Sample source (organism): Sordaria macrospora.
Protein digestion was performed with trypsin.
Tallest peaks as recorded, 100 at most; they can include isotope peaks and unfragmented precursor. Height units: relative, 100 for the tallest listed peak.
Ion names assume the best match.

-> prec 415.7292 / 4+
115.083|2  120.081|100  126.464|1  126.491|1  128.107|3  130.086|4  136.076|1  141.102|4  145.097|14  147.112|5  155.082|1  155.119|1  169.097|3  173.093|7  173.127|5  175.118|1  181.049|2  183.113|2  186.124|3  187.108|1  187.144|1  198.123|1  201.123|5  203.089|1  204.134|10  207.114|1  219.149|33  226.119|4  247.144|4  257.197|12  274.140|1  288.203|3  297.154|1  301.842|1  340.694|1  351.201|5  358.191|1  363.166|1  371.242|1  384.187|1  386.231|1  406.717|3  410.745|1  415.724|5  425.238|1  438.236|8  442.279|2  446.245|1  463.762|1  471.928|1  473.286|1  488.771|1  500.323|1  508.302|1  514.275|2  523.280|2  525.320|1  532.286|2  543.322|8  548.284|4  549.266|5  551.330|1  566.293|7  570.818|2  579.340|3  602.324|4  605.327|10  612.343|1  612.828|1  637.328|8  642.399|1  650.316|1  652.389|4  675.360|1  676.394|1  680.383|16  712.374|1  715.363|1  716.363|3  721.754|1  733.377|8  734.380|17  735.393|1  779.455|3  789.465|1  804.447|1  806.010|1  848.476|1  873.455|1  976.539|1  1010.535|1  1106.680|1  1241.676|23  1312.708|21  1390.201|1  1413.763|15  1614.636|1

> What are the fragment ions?
147.112 y1, 204.134 y2, 351.201 y3, 438.236 y4, 566.293 y5, 637.328 y6, 734.380 y7, 514.275 y9++, 570.818 y10++, 1241.676 y11, 1312.708 y12, 1413.763 y13, 471.928 y13+++, 247.144 b2, 789.465 b7, 463.762 b8++, 130.086 y1-NH3, 186.124 y2-H2O, 187.108 y2-NH3, 548.284 y5-H2O, 549.266 y5-NH3, 716.363 y7-H2O, 612.343 y11-H2O++, 612.828 y11-NH3++, 386.231 b7-H2O++, 219.149 a2, 141.102 int(PA-CO), 145.097 int(TA-CO), 155.082 int(TA-H2O), 169.097 int(PA), 173.093 int(TA), 173.127 int(VT-CO), 183.113 int(VT-H2O), 201.123 int(VT), 274.140 int(TAT), 297.154 int(PAQ), 363.166 int(QSF), 371.242 int(TLR), 384.187 int(PAQS), 442.279 int(ATLR), 508.302 int(TLRH), 120.081 imm F

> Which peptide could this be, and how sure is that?
FVTATLRHPAQSFGK
Certainty: 99%
Next best: none close

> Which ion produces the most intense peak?
At m/z 120.081 the ion is imm F, which denotes the immonium ion of phenylalanine.

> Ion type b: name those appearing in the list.
b2, b7 and b8.